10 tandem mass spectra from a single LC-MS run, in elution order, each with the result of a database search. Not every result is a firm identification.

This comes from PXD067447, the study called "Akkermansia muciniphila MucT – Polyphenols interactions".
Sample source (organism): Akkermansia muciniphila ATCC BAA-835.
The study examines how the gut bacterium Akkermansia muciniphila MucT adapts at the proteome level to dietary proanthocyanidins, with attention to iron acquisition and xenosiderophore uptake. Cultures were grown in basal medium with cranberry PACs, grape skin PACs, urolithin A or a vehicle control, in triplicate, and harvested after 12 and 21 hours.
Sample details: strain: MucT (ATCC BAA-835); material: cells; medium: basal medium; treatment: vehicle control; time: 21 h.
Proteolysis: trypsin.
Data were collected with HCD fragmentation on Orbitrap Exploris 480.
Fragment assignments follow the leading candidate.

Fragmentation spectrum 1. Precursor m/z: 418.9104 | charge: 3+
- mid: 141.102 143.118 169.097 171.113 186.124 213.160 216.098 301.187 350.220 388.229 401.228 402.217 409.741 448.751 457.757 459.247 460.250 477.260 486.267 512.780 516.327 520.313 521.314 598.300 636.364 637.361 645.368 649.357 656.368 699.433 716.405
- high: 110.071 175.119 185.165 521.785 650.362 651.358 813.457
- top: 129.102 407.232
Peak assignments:
141.102: internal-PA-CO
143.118: internal-VA-CO
169.097: internal-PA
171.113: internal-VA
175.119: y1
185.165: a2
213.160: b2
388.229: y4
407.232: y8^2
448.751: y9-H2O^2
457.757: y9^2
477.260: y10-H2O^2
486.267: y10^2
512.780: y11-H2O^2
516.327: y5
521.785: y11^2
645.368: y6
716.405: y7
813.457: y8
Proposed sequence: LVAGTPAEKAAAR
How sure: 99%
Other contenders: none
Error: +0.1 ppm
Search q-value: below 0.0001
Source protein: Vitamin B12-dependent ribonucleotide reductase (Amuc_1970, B2UNR7)
Organism: Akkermansia muciniphila

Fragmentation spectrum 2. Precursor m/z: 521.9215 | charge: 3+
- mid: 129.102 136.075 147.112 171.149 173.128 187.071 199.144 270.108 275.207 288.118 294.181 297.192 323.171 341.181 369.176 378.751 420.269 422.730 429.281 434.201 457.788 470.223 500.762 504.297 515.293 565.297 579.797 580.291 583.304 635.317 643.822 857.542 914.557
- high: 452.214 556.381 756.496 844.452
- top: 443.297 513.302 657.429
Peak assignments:
136.075: Y immonium
500.762: y8^2
579.797: y10^2
635.317: y11-NH3^2
643.822: y11^2
Proposed sequence: YNQSAPENESLRR
How sure: 90%
Other contenders: none
Error: -0.7 ppm
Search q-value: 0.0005
Source protein: Acetyltransferase (Amuc_0384, B2UNB1)
Organism: Akkermansia muciniphila
Likely co-fragmented peptide: EGTVTLPAKK (2+), giving y1 147.112, b2 187.071, y2 275.207, b3 288.118, y4 443.297, y5 556.381, y6 657.429, y7 756.496, y8 857.542

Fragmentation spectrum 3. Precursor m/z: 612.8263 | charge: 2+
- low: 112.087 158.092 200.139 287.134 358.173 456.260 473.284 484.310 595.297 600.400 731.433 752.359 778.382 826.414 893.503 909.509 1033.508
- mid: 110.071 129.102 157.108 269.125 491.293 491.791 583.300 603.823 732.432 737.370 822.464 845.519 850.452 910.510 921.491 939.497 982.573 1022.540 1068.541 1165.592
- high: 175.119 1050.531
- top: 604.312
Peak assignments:
112.087: R-NH3 immonium
157.108: y1-H2O
158.092: y1-NH3
175.119: y1
287.134: y2-NH3
603.823: parent-H2O^2
604.312: parent-NH3^2
737.370: b7
921.491: b9
1033.508: b10-NH3
1050.531: b10
Proposed sequence: KGSGFYPALER
How sure: 50%
Other contenders: none

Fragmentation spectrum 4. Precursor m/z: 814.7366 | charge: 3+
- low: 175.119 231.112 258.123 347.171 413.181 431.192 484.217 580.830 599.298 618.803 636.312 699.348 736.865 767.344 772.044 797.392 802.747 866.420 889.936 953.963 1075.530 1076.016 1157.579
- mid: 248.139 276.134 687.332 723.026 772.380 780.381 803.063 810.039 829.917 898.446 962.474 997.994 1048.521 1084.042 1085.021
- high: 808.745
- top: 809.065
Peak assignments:
175.119: y1
231.112: a2
413.181: b4-H2O
431.192: b4
484.217: b5-H2O
618.803: y11-NH3^2
687.332: y12-NH3^2
736.865: y13-NH3^2
767.344: b7
780.381: y14-NH3^2
808.745: parent-H2O^3
809.065: parent-NH3^3
829.917: y15-NH3^2
866.420: b8
898.446: y16-NH3^2
962.474: y17-NH3^2
997.994: y18-NH3^2
1048.521: y19-NH3^2
1084.042: y20-NH3^2
1157.579: y21-NH3^2
Proposed sequence: (-17.03)-QFATAQHVSVHGYNGRETLTSR
How sure: 60%
Other contenders: none

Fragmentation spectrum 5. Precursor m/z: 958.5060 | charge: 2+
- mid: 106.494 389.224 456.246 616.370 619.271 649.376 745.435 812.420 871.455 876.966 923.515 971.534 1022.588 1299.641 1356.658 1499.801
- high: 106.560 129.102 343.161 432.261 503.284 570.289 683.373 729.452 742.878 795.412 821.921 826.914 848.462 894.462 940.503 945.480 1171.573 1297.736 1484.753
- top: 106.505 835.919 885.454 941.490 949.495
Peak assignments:
129.102: y1-H2O
432.261: y3
619.271: b6
649.376: y12^2
742.878: b15^2
745.435: y7
826.914: b16-H2O^2
835.919: b16^2
848.462: y16^2
876.966: y17^2
885.454: b17^2
945.480: b9
949.495: parent-H2O^2
971.534: y9
1171.573: b11
1297.736: y12
1299.641: b13
1356.658: b14
1484.753: b15
1499.801: y14
Proposed sequence: YGPVSDGRLPEGAGKWVK
How sure: 99%
Other contenders: none
Error: +1.2 ppm
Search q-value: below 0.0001
Source protein: Uncharacterized protein (Amuc_1267, B2URK7)
Organism: Akkermansia muciniphila

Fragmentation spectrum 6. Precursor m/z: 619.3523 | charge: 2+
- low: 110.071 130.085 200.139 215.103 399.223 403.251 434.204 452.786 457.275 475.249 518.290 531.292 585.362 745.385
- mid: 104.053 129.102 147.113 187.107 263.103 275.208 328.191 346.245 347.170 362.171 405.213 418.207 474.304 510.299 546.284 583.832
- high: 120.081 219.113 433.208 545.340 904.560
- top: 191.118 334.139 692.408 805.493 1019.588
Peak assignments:
120.081: F immonium
129.102: y1-H2O
130.085: y1-NH3
147.113: y1
187.107: internal-DV-CO
191.118: a2
200.139: internal-AK
215.103: internal-DV
219.113: b2
263.103: internal-FD
275.208: y2
334.139: b3
346.245: y3
347.170: internal-FAQ
362.171: internal-FDV
403.251: y7^2
405.213: a4
418.207: internal-FAQA
433.208: b4
452.786: y8^2
457.275: y4-NH3
474.304: y4
510.299: y9^2
545.340: y5
583.832: y10^2
692.408: y6
805.493: y7
904.560: y8
1019.588: y9
Proposed sequence: AFDVIFAQAKK
How sure: 99%
Other contenders: none
Error: +2.7 ppm
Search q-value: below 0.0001
Source protein: Large ribosomal subunit protein bL20 (rplT, B2ULJ1)
Organism: Akkermansia muciniphila

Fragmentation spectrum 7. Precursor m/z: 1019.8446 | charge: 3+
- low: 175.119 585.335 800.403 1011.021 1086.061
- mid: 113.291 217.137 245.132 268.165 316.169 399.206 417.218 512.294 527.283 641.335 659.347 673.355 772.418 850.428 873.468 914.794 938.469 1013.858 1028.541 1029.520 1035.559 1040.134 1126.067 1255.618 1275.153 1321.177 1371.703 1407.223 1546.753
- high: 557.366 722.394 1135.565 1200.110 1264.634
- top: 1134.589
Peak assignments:
175.119: y1
217.137: a2
245.132: b2
316.169: b3
399.206: b4-H2O
417.218: b4
512.294: b5-H2O
585.335: y5
641.335: b6-H2O
659.347: b6
722.394: y6
914.794: y25^3
938.469: y26^3
1013.858: parent-H2O^3
1028.541: y19^2
1035.559: y9
1086.061: y20^2
1126.067: y21-NH3^2
1134.589: y21^2
1200.110: y22^2
1255.618: y23-H2O^2
1264.634: y23^2
1321.177: y24^2
1371.703: y25^2
1407.223: y26^2
Proposed sequence: MLATLEMPDSGHIRLNGADVVDHPELAR
How sure: 90%
Other contenders: none
Error: -1.7 ppm
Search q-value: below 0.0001
Source protein: ABC transporter related (Amuc_1168, B2URA8)
Organism: Akkermansia muciniphila

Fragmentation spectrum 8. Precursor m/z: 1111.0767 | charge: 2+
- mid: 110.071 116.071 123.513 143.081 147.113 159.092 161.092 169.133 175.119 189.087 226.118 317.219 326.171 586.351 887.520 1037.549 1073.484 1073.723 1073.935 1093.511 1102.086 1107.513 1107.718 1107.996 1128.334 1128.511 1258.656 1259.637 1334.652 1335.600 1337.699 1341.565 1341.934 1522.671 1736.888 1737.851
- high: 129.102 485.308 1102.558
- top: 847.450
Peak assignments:
129.102: y1-H2O
147.113: y1
226.118: internal-PAG
317.219: y3
326.171: internal-IDP
485.308: y5
586.351: y6
847.450: y16^2
887.520: y9
1037.549: y20-H2O^2
1102.558: parent-NH3^2
Proposed sequence: ELGIDPYGARFDVTTTPAGLK
How sure: 90%
Other contenders: none
Error: -1.7 ppm
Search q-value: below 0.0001
Source protein: Lysine--tRNA ligase (lysS, B2UQ97)
Organism: Akkermansia muciniphila

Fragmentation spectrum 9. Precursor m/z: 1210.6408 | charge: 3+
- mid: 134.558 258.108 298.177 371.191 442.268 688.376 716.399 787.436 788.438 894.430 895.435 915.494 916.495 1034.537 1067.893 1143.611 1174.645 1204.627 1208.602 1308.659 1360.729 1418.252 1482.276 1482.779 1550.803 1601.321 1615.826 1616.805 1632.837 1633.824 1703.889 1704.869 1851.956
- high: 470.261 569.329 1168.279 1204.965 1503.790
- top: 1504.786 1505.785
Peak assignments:
298.177: b3-H2O
1174.645: y21^2
1204.627: parent-H2O^3
1204.965: parent-NH3^3
1360.729: y25^2
1418.252: y26^2
1482.276: y27^2
1482.779: y27^2+i
1504.786: b28^2
1550.803: y28^2
1601.321: y29^2
Proposed sequence: TTLITHQDGVTDAFLTTGRVLVEPGWQAVYGRK
How sure: 60%
Other contenders: none
Likely co-fragmented peptide: AGEIVVFAQPVVSNIANGNEVYK (2+), giving b3 258.108, b4 371.191, b5 470.261, b6 569.329, b7 716.399, b8 787.436, y8 894.430, b9 915.494, y14 1503.790

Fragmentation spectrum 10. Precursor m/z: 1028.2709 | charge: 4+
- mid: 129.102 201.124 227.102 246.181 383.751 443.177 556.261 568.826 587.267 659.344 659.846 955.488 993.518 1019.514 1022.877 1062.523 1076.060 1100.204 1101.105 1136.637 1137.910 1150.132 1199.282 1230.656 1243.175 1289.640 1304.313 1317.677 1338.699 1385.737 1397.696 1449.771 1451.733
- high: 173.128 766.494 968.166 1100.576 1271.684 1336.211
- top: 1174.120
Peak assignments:
129.102: y1-H2O
173.128: a2
201.124: b2
246.181: y2
587.267: b6
659.344: y12^2
659.846: y12^2+i
1317.677: y12
Proposed sequence: TVEDAAILLQAISGHDRKDSTSANCPVPDFEAALGRDVK
How sure: 60%
Other contenders: none